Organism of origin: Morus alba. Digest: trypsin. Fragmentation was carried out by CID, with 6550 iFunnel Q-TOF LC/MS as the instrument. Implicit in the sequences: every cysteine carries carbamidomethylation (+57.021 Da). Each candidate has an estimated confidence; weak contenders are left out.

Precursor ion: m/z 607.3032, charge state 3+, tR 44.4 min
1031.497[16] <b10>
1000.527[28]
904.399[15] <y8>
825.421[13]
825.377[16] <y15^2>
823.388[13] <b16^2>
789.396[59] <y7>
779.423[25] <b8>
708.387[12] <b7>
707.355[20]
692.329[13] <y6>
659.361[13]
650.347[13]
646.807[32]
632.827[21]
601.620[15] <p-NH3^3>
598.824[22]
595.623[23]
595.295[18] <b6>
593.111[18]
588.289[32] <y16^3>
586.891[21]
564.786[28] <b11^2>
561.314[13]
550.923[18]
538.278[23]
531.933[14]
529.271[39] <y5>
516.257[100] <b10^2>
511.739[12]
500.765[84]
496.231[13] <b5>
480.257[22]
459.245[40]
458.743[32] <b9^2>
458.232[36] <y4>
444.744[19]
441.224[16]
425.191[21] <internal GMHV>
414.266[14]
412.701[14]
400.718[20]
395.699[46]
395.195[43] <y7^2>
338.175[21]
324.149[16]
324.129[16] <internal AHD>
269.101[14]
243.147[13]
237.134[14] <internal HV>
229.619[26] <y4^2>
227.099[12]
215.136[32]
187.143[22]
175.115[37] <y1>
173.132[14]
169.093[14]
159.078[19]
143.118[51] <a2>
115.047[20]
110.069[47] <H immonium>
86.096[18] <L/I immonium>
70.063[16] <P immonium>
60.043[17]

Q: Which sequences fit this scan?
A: GLGMHVIAHDPYAPADR (confident)